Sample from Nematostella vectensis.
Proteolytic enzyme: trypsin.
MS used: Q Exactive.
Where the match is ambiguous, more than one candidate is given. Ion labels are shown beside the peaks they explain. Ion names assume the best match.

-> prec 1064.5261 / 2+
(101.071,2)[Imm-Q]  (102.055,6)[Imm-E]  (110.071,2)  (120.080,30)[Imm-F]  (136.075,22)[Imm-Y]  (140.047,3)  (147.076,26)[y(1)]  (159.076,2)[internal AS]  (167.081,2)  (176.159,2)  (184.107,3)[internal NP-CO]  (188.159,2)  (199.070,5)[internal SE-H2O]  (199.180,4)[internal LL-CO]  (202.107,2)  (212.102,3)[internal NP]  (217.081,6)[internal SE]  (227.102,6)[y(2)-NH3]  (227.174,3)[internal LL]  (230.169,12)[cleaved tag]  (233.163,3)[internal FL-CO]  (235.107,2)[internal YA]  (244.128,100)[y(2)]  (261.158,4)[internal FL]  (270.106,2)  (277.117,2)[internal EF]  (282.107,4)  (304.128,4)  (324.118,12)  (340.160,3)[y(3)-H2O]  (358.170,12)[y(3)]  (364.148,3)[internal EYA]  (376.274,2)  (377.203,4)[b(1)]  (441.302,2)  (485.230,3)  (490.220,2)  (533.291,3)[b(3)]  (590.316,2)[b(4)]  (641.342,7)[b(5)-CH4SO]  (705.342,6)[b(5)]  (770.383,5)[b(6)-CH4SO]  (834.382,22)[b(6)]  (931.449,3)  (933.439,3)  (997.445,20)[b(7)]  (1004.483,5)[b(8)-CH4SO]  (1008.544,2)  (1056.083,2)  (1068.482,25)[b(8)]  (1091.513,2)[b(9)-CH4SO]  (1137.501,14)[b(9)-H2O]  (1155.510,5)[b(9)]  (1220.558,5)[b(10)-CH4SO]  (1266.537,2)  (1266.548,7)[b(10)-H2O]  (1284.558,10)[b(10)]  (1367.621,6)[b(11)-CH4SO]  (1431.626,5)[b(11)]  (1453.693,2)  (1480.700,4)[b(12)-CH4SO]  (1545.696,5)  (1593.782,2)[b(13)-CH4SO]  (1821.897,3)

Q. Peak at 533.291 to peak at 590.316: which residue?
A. Taking the difference yields 57.025, in agreement with glycine (G), residue mass 57.021.

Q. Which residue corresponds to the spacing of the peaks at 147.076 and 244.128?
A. It works out to 97.052, which fits proline (P) (residue mass 97.053).

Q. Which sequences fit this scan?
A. [TMT6plex]-M[Oxidation]GVGDEYASEFLLINPQ
Assignment confidence: very high

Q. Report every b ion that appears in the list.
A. b1, b3, b4, b5, b6, b7, b8, b9, b10 and b11.

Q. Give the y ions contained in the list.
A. y1, y2 and y3.

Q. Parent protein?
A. Protein DD3-3 (NEMVEDRAFT_v1g190366, A7SJ97), residues 639 to 655.

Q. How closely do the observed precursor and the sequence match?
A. By calculation the m/z is 1064.5271, which means an error of -1.0 ppm.